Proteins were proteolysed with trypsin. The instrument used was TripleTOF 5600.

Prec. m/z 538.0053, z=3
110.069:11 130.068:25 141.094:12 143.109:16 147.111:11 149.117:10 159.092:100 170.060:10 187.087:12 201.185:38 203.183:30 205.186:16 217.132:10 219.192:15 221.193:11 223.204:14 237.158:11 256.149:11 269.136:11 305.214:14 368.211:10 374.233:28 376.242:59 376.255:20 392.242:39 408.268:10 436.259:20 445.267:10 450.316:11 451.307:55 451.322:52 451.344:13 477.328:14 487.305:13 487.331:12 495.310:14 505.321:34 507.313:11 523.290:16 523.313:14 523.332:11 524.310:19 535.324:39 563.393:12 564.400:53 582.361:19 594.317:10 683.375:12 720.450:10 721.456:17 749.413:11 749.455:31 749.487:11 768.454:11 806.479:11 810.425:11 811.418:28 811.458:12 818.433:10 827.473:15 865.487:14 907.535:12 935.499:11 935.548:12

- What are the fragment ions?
  451.32 -> y1; 564.40 -> y2; 392.24 -> b1; 505.32 -> b2; 749.46 -> b4; 935.55 -> b5; 477.33 -> a2; 721.46 -> a4; 907.54 -> a5; 159.09 -> imm W; 305.21 -> cleaved tag

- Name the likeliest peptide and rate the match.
  (itraq8)-SIPFWILK(itraq8) (confidence 0.98)

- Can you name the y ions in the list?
  y1 and y2.

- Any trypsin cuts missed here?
  None present.

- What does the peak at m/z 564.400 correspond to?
  The signal at m/z 564.400 corresponds to y2, namely the last 2 residues (LK), charge 1+.

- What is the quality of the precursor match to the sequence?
  The theoretical value, m/z 538.0076, yields a relative error of -4.3 ppm.